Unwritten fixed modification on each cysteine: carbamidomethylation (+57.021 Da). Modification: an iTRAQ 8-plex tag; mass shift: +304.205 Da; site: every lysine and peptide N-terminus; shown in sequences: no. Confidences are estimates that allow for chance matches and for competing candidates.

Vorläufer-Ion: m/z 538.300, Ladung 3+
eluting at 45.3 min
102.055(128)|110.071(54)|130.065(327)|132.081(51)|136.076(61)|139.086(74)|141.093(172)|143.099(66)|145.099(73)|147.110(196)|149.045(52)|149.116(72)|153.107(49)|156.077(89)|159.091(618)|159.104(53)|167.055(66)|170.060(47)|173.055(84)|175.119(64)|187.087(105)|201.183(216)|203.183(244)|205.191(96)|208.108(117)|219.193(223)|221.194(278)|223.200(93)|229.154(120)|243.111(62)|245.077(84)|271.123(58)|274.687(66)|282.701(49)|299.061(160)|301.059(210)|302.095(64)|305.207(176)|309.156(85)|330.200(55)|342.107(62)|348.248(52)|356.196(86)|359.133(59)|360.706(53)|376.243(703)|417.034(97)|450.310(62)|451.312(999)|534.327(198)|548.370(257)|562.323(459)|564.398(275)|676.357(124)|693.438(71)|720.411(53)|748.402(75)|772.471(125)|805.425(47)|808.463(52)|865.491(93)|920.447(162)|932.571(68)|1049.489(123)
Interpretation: AWWGDELK 0.99
Molecular formula: C62[13C]14H113N17[15N]2O19
Explained intensity: 47%
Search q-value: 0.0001
Species: Penaeus vannamei
Peak identities:
102.055(128) <Imm-E>|110.071(54) <n/a>|130.065(327) <n/a>|132.081(51) <n/a>|136.076(61) <n/a>|139.086(74) <n/a>|141.093(172) <n/a>|143.099(66) <n/a>|145.099(73) <n/a>|147.110(196) <n/a>|149.045(52) <n/a>|149.116(72) <n/a>|153.107(49) <n/a>|156.077(89) <n/a>|159.091(618) <Imm-W>|159.104(53) <n/a>|167.055(66) <n/a>|170.060(47) <n/a>|173.055(84) <internal GD>|175.119(64) <n/a>|187.087(105) <n/a>|201.183(216) <n/a>|203.183(244) <n/a>|205.191(96) <n/a>|208.108(117) <n/a>|219.193(223) <n/a>|221.194(278) <n/a>|223.200(93) <n/a>|229.154(120) <n/a>|243.111(62) <n/a>|245.077(84) <n/a>|271.123(58) <n/a>|274.687(66) <n/a>|282.701(49) <y2(2+)>|299.061(160) <n/a>|301.059(210) <n/a>|302.095(64) <internal GDE>|305.207(176) <n/a>|309.156(85) <n/a>|330.200(55) <n/a>|342.107(62) <n/a>|348.248(52) <a1>|356.196(86) <n/a>|359.133(59) <internal WGD>|360.706(53) <n/a>|376.243(703) <b1>|417.034(97) <n/a>|450.310(62) <n/a>|451.312(999) <y1>|534.327(198) <a2>|548.370(257) <n/a>|562.323(459) <b2>|564.398(275) <y2>|676.357(124) <n/a>|693.438(71) <y3>|720.411(53) <a3>|748.402(75) <b3>|772.471(125) <n/a>|805.425(47) <b4>|808.463(52) <y4>|865.491(93) <y5>|920.447(162) <b5>|932.571(68) <n/a>|1049.489(123) <b6>

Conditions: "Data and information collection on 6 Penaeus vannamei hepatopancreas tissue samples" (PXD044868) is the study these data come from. The biological source of the sample is Penaeus vannamei. Sample conditions: material: hepatopancreas; treatment: white spot syndrome virus infection; time: 12 h post infection. Digestion was done with trypsin. Spectrometer: Q Exactive HF.